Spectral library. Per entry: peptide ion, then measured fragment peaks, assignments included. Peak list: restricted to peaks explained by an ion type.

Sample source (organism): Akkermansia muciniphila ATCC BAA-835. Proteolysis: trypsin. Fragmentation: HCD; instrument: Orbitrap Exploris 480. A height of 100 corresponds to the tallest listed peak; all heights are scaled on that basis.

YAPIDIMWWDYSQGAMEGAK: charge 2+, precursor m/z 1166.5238
	129.102; 7 y1-H2O
	136.075; 9 Imm-Y
	147.113; 6 y1
	183.149; 32 int PI-CO
	207.113; 11 a2
	211.144; 14 int PI
	235.108; 8 b2
	275.172; 14 y3
	326.171; 100 int PID
	332.159; 13 b3
	397.208; 11 int APID
	404.215; 13 y4
	439.255; 49 int PIDI
	535.255; 17 y5
	560.272; 14 b5
	570.295; 24 int PIDIM
	606.293; 6 y6
	663.313; 30 y7
	673.358; 19 b6
	756.375; 19 int PIDIMW
	774.340; 6 y8-NH3
	791.375; 13 y8
	804.391; 9 b7
	878.404; 29 y9
	990.474; 8 b8
	1041.469; 31 y10
	1049.478; 6 y18^2
	1156.494; 51 y11
	1342.573; 64 y12
	1528.654; 48 y13
	1659.703; 26 y14
	1772.770; 5 y15
Confidence: very high